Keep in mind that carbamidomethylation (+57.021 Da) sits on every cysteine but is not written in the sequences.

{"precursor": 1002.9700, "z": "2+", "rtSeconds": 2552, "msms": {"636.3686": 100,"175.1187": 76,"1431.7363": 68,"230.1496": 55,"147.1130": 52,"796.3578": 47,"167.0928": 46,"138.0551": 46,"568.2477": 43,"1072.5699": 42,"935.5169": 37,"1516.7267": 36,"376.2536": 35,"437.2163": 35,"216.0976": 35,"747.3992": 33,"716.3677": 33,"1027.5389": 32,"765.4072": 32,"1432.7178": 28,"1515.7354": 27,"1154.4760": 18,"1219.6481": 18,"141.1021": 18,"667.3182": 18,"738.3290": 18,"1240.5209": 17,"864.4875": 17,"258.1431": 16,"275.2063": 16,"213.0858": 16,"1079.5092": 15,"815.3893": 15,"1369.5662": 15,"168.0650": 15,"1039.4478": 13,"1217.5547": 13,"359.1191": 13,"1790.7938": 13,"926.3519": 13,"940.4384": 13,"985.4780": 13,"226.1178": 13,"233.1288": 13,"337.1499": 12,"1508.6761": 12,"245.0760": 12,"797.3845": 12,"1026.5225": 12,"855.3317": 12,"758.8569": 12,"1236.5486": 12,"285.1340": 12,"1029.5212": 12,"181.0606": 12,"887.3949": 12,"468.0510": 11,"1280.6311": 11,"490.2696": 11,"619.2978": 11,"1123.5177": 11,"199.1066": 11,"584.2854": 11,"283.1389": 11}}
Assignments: y1 (147.11), y2 (275.21), y3 (376.25), y5 (636.37), y6 (765.41), y7 (864.49), y8 (935.52), y9 (1072.57), y10 (1219.65), y12 (1431.74), y12^2 (716.37), b2 (216.10), b12 (1240.52), b13 (1369.57), y6-18 (747.40), internal N(deam)GGE (359.12), internal HAVE (437.22), internal PDFHA (568.25), internal PDFHAV (667.32)
Leading candidate: SQN(deam)GGEPDFHAVEPYTKK
Match confidence: 98%
Modifications: deamidation on N3
Precursor mass error: +1.5 ppm
Intensity explained: 43%
Bond coverage: 11 of 17
Species: Homo sapiens
Neutral mass: 2003.925 Da

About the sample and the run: This one is from Homo sapiens. Sample details: material: lymph node metastasis tissue; clinical group: metastatic melanoma; extract: tryptic peptides, SCX fractionated; method: nano-LC C18, Q Exactive top10 DDA; fraction: SCX fraction 500 mM KCl. Proteins were subjected to digestion with trypsin. Fragmentation type: HCD.